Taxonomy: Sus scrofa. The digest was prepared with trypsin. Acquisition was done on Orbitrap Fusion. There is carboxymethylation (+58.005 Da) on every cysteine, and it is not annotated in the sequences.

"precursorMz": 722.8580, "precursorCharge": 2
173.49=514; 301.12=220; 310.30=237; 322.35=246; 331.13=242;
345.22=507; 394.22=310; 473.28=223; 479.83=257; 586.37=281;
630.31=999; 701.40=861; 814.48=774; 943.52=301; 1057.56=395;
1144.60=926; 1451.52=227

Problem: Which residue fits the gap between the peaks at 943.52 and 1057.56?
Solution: The interval measures 114.04 and matches asparagine (N), residue mass 114.04.

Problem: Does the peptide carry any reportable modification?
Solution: No modifications to list.

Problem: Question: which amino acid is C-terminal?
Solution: Arginine, i.e. R.

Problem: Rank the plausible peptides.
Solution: {"NGESNELDLQGIR": "99%"}

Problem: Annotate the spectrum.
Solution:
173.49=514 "unknown"; 301.12=220 "b3"; 310.30=237 "unknown"; 322.35=246 "unknown"; 331.13=242 "ESN internal";
345.22=507 "y3"; 394.22=310 "unknown"; 473.28=223 "y4"; 479.83=257 "unknown"; 586.37=281 "y5";
630.31=999 "unknown"; 701.40=861 "y6"; 814.48=774 "y7"; 943.52=301 "y8"; 1057.56=395 "y9";
1144.60=926 "y10"; 1451.52=227 "unknown"

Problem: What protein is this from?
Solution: Canopy FGF signaling regulator 2 (CNPY2, A0A8D1D8B1), residues 136 to 148.

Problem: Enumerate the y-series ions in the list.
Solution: y3, y4, y5, y6, y7, y8, y9 and y10.